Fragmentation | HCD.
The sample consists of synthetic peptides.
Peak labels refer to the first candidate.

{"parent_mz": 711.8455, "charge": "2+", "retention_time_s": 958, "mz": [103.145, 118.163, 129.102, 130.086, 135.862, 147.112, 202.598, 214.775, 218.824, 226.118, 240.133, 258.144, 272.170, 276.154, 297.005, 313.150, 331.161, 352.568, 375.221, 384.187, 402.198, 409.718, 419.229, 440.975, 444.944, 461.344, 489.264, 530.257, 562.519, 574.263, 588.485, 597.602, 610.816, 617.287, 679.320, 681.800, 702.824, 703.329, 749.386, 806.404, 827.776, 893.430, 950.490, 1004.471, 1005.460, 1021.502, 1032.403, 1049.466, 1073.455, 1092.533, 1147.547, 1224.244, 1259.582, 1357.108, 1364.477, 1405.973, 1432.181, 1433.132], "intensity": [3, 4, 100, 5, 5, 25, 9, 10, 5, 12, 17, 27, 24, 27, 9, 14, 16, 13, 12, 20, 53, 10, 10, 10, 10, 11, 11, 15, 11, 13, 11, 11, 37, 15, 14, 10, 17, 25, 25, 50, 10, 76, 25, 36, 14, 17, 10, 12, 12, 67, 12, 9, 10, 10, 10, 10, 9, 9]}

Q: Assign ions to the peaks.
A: 147.112 y1, 276.154 y2, 375.221 y3, 489.264 y4, 749.386 y6, 806.404 y7, 893.430 y8, 1021.502 y9, 1092.533 y10, 610.816 y11^2+, 331.161 b3, 402.198 b4, 530.257 b5, 617.287 b6, 1147.547 b11, 574.263 b11^2+, 129.102 y1-18, 130.086 y1-17, 258.144 y2-18, 1004.471 y9-17, 313.150 b3-18, 384.187 b4-18, 703.329 precursor-17^2+

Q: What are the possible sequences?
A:
* SDKAQSGPYNVEK [99%]

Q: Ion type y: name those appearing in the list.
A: y1, y2, y3, y4, y6, y7, y8, y9, y10 and y11.

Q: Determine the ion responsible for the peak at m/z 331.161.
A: At m/z 331.161: b3, corresponding to the first 3 residues (SDK), charge 1+.

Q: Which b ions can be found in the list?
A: b3, b4, b5, b6 and b11.

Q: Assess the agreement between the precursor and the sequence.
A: The theoretical m/z is 711.8466, which gives an error of -1.6 ppm.